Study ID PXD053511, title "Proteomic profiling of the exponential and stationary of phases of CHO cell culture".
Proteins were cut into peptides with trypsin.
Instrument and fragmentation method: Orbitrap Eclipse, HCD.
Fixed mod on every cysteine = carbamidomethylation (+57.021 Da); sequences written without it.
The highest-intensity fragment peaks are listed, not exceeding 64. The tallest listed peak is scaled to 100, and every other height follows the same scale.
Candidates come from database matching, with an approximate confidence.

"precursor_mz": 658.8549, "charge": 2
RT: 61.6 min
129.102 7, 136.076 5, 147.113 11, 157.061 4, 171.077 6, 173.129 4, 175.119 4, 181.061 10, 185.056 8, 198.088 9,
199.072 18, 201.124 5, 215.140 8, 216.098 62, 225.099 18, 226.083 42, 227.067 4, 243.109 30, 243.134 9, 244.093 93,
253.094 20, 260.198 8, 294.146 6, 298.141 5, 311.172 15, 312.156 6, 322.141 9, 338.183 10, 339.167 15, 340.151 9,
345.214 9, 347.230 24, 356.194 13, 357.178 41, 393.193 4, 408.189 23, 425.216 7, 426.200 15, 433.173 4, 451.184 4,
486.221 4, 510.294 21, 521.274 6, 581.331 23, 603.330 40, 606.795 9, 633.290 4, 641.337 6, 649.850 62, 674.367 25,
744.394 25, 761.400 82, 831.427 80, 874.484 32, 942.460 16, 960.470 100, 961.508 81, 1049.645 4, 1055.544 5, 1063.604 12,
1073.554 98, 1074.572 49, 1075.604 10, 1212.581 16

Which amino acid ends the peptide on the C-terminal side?
The residue is arginine (R).

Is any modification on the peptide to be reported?
No, none.

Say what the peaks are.
y(1) +R = 175.119, y(3) +MS = 393.193, y(5) +PI = 603.330, y(6) +A = 674.367, y(7) +S = 761.400, y(8) +L = 874.484, y(9) +S = 961.508, b(2) +QN = 243.109, b(3) +I = 356.194, b(2)-18 = 225.099, b(2)-17 = 226.083, b(3)-18 = 338.183, b(3)-17 = 339.167, b(4)-18 = 425.216, b(4)-17 = 426.200, p-18^2+ = 649.850

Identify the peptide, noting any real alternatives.
QNISLSAPIMSR
Conf.: 0.99

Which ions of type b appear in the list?
b2 and b3.